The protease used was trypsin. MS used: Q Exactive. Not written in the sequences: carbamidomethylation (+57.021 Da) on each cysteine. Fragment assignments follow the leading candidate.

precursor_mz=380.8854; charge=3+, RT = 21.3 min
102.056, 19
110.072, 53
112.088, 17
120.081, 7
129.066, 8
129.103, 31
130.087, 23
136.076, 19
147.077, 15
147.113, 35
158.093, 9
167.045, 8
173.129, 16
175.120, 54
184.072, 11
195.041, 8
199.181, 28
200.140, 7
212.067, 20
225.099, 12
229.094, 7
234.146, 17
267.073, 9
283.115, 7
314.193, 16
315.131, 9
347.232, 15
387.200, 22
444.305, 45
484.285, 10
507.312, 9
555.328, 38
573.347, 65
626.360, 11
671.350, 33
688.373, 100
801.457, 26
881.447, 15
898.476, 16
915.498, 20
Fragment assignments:
ion	m/z
y(1) +K	147.113
y(3) +SI	347.232
y(4) +H	484.285
y(5) +A	555.328
y(6) +A	626.360
b(9)	881.447
y(1)-H2O	129.103
y(1)-NH3	130.087
a(2)	199.181
H immonium	110.072
Candidate sequences:
1. ILSSNAAHSIK - near certain
Chemical formula: C49H85N15O16 | Calculated monoisotopic mass: 1139.6299 Da | Intensity explained: 29% | Precursor neutral mass: 1139.634 Da | Order taken from the database: I1-N5
Further peaks fit a co-eluting peptide: NNNIDEIRR/3 at m/z 381.87, with y(1) 175.120, b(2) 229.094, y(3) 444.305, y(4) 573.347, y(5) 688.373, y(6) 801.457, y(7) 915.498